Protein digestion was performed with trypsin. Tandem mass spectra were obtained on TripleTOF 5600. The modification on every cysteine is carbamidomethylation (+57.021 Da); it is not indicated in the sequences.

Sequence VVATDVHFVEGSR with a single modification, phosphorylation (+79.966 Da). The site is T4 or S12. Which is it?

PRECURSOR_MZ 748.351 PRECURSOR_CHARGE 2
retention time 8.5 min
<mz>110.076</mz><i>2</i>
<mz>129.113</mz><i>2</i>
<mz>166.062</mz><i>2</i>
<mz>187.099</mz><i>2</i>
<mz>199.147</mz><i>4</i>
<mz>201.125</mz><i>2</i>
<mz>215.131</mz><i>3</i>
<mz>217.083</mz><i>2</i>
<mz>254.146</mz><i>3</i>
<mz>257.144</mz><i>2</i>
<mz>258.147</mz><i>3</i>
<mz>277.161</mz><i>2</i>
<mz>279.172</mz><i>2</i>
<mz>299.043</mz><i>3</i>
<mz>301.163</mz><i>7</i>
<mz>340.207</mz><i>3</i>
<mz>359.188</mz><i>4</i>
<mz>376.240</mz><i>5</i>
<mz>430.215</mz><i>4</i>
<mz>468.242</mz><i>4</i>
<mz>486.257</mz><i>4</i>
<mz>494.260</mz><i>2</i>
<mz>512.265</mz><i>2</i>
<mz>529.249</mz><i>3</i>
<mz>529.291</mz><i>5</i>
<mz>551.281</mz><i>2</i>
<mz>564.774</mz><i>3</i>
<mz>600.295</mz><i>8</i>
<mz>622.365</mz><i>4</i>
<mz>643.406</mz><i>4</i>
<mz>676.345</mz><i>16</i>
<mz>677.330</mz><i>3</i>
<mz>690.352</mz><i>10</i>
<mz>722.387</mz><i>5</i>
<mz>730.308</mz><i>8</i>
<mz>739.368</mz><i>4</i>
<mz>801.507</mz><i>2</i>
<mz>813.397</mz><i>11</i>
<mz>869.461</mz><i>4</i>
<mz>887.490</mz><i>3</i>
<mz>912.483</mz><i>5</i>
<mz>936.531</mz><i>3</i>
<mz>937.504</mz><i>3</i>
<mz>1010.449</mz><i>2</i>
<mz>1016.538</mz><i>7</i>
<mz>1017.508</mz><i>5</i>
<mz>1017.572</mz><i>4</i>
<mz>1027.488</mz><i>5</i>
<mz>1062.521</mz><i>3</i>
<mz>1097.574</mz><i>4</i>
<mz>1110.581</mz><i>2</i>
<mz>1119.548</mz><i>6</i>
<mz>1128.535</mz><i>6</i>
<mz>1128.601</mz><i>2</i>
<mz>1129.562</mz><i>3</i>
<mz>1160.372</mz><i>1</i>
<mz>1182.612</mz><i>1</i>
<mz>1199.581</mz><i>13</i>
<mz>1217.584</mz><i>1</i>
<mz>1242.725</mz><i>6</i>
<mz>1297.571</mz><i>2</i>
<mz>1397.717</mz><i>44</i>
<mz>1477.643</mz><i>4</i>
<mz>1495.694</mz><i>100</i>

The modification is on S12: VVATDVHFVEGS[+79.9663]R. The observation of b7 at 722.387, b8 at 869.461 and b10 at 1097.574 is consistent with S12 and inconsistent with T4.

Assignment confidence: 99%
Fragment ions: b2 (199.15), y3-H3PO4 (301.16), y4-H3PO4 (430.22), b5-H2O (468.24), b5 (486.26), y10-H3PO4(2+) (564.77), y11-H3PO4(2+) (600.30), y6-H3PO4 (676.35), b7 (722.39), y7-H3PO4 (813.40), b8 (869.46), y8-H3PO4 (912.48), y8 (1010.45), y9-H3PO4 (1027.49), b10 (1097.57), y10-H3PO4 (1128.54), y11-H3PO4 (1199.58), y11 (1297.57)